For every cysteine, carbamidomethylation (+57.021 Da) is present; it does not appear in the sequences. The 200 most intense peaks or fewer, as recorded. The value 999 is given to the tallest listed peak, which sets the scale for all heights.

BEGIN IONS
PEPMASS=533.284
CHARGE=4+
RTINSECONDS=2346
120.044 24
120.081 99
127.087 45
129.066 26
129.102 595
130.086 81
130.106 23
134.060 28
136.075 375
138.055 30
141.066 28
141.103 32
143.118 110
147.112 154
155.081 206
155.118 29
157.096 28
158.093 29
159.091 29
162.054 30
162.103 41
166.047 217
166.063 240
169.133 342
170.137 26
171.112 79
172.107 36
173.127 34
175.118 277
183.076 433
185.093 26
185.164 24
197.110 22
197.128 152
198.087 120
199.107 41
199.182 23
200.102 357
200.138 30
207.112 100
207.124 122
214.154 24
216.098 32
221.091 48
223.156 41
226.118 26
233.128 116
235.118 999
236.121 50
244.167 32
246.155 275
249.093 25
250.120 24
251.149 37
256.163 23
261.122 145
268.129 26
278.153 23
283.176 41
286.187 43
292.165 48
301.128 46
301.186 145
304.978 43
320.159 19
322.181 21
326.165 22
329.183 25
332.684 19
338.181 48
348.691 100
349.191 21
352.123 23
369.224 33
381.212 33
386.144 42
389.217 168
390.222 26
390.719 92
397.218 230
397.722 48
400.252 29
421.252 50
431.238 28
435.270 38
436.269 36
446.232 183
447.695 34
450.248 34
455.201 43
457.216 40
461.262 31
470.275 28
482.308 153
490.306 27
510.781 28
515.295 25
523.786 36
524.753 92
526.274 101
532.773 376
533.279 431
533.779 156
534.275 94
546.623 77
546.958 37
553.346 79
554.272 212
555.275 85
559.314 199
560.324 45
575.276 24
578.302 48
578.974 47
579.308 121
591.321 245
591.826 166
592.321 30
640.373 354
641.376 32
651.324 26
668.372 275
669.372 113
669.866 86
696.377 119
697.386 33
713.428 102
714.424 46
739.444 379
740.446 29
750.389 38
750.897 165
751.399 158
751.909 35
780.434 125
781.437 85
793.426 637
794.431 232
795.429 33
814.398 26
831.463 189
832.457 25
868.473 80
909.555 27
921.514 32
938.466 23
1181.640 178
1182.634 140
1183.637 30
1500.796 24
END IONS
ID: AQPVPHYGVPYKPHIAEAR, 0.99
Mods: none; Elemental formula: C99H148N28O25; Calculated mass: 2129.1170 Da; Source protein: Targeting protein for Xklp2 (Tpx2, A2APB8); Species: Mus musculus; Neutral mass: 2129.107 Da; Order not shown by the fragments: A1-Q2, P3-V4, Y7-V9, P10-Y11, A16-E17
Peak labels: y1 +R = 175.118, y2 +A = 246.155, y4 +AE = 446.232, y5 +I = 559.314, y6 +H = 696.377, y6^2 = 348.691, y7 +P = 793.426, y7^2 = 397.218, y8 +K = 921.514, y8^2 = 461.262, y10 +PY = 1181.640, y10^2 = 591.321, y13 +YGV = 1500.796, y13^2 = 750.897, y14^3 +H = 546.623, y15^3 +P = 578.974, b2 +AQ = 200.102, y1-NH3 = 158.093, b2-NH3 = 183.076, a2 = 172.107, internal YGV = 320.159, internal PYK = 389.217, internal PVPH = 431.238, internal PHYG = 455.201, internal HYGV = 457.216, internal YKPH = 526.274, internal PHYGV = 554.272, internal PVPHYG = 651.324, immonium Y = 136.075, y6^2 iso1 = 349.191, internal PYK iso1 = 390.222, y7^2 iso1 = 397.722, y14^3 iso1 = 546.958, internal PHYGV iso1 = 555.275, y10^2 iso1 = 591.826, y6 iso1 = 697.386, y13^2 iso1 = 751.399, y7 iso1 = 794.431, y7 iso2 = 795.429, y10 iso1 = 1182.634, y10 iso2 = 1183.637

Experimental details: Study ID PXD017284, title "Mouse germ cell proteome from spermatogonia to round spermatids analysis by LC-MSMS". The sample was taken from Mus musculus. Sample details: material: male germ cells; fraction: fraction 4. Digestion was done with trypsin. Instrument used: Q Exactive HF. Fragmentation used: HCD.